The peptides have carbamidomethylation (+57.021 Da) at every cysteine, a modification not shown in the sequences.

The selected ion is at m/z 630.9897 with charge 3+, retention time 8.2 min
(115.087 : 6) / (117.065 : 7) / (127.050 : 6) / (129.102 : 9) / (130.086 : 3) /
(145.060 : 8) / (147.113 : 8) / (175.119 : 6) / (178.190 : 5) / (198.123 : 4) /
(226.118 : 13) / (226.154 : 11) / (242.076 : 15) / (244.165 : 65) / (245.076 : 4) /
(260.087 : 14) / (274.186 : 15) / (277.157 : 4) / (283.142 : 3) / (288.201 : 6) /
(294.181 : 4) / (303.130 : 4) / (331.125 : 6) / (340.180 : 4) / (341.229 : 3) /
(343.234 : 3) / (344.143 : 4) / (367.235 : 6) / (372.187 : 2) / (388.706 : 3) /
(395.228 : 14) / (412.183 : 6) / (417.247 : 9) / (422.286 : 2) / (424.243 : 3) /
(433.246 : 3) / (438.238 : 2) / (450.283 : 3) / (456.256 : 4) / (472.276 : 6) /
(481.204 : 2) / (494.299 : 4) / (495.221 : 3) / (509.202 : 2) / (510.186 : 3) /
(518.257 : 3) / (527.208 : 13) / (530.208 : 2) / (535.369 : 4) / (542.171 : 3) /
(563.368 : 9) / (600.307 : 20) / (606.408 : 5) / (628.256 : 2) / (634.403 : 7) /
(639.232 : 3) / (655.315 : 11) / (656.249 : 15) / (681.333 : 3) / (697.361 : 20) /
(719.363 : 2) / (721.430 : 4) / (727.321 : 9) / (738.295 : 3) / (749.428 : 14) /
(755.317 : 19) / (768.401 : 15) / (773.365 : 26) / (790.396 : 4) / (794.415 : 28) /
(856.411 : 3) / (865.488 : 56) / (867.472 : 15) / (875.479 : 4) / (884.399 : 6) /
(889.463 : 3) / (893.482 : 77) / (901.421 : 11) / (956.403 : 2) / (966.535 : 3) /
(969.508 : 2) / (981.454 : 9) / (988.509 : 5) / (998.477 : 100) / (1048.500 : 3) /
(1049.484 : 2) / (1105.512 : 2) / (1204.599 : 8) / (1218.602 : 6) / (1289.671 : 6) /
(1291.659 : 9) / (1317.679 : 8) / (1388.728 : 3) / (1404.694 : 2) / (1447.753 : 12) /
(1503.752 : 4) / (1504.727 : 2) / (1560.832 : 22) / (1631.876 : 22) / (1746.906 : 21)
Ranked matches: {"GSDALRPPVPQGEDEVPK": "confident, 99%"}
Modified residues: none | Theoretical neutral mass: 1889.9483 Da | Backbone bonds with an ion: 14 of 17 | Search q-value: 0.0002 | Residues whose order the peaks leave open: G1-S2, G12-D14
Peak identities: a2+ (117.065) | b2-H2O+ (127.050) | y1-H2O+ (129.102) | y1-NH3+ (130.086) | b2+ (145.060) | y1+ (147.113) | PQ-CO internal (198.123) | PQ internal (226.118) | y2-H2O+ (226.154) | b3-H2O+ (242.076) | y2+ (244.165) | ED internal (245.076) | b3+ (260.087) | PQG internal (283.142) | PPV internal (294.181) | a4+ (303.130) | b4+ (331.125) | b7-H2O++ (340.180) | ALR internal (341.229) | y3+ (343.234) | DEV internal (344.143) | b8-H2O++ (388.706) | PQGE internal (412.183) | b9-H2O++ (438.238) | RPPV internal (450.283) | DALR internal (456.256) | y4+ (472.276) | PQGED internal (527.208) | b6+ (600.307) | PQGEDE internal (656.249) | b7+ (697.361) | y7+ (773.365) | b8+ (794.415) | a9+ (865.488) | b9-H2O+ (875.479) | y8-NH3+ (884.399) | b9+ (893.482) | y8+ (901.421) | y9-NH3+ (981.454) | y9+ (998.477) | y12+ (1291.659) | y13+ (1447.753) | y14+ (1560.832) | y15+ (1631.876) | y16+ (1746.906)

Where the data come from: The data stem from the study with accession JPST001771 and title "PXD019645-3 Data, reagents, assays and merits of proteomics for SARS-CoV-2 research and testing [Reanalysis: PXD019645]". Sample conditions: material: cells. For digestion, trypsin was used. Acquisition instrument: Orbitrap Fusion Lumos.